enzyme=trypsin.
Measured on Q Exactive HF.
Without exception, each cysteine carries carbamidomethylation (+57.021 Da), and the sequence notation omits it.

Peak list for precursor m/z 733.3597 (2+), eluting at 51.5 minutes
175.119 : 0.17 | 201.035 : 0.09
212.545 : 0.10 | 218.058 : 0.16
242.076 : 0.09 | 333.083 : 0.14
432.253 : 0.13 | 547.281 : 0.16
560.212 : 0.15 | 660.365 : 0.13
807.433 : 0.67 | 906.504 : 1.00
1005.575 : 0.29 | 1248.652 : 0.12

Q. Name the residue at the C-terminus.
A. The residue is arginine (R).

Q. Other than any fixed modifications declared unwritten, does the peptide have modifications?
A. No modifications to list.

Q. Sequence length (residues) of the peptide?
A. It has 12 residues.

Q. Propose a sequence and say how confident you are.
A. {"GCDQVVFLDEKR": "99%"}

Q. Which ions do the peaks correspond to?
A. 175.119 [y1]; 432.253 [y3]; 547.281 [y4]; 660.365 [y5]; 807.433 [y6]; 906.504 [y7]; 1005.575 [y8]; 1248.652 [y10]; 218.058 [b2]; 333.083 [b3]; 560.212 [b5]

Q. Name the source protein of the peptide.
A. branched-chain-amino-acid transaminase (ilvE, A0A4Y4B6E4, Microbacterium maritypicum), residues 229 to 240.

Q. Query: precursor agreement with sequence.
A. The calculated m/z comes out at 733.3588, for an error of +1.2 ppm.

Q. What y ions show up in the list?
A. y1, y3, y4, y5, y6, y7, y8 and y10.

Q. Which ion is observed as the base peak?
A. The annotation at m/z 906.504 is y7, which stands for the last 7 residues (VFLDEKR), charge 1+.